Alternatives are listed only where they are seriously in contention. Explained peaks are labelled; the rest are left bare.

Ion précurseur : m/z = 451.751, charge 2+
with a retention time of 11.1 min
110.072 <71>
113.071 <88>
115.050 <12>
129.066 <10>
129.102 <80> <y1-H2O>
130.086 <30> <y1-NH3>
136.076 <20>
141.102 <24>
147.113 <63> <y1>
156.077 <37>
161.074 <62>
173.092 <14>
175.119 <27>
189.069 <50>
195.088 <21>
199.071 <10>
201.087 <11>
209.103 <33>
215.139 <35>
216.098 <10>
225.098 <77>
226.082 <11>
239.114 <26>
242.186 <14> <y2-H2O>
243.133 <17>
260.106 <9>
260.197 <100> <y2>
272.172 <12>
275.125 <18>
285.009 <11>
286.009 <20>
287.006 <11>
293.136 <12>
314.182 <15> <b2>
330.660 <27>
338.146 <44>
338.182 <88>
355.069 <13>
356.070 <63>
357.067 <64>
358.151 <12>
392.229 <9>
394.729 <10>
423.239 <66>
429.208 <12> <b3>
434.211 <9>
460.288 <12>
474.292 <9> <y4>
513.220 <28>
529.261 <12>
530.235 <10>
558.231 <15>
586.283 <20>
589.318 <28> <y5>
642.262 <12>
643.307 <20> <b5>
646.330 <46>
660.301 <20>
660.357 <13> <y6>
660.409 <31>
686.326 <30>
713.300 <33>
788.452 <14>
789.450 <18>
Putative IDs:
1) K[+114.0429]ADVDLK [secure, 99%]
Mods: a diglycine remnant of ubiquitin on K1
Calculated mass: 901.4869 Da
Intensity explained: 21%
Bonds covered: 5 of 6
Neutral mass: 901.487 Da
Order not fixed by the main ion series: V4-D5

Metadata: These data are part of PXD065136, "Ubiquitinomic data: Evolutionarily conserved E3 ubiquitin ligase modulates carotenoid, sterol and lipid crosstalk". Sample organism: Phaffia rhodozyma. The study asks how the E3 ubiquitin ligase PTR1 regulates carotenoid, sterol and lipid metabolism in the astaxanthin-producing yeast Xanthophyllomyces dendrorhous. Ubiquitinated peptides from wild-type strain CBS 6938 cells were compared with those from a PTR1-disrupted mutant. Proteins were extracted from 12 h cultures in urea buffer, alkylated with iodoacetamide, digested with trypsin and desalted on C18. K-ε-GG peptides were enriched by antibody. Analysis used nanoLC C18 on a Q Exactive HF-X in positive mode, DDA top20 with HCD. Proteolytic enzyme: trypsin. The instrument in this experiment was Q Exactive HF-X; ions were fragmented by HCD.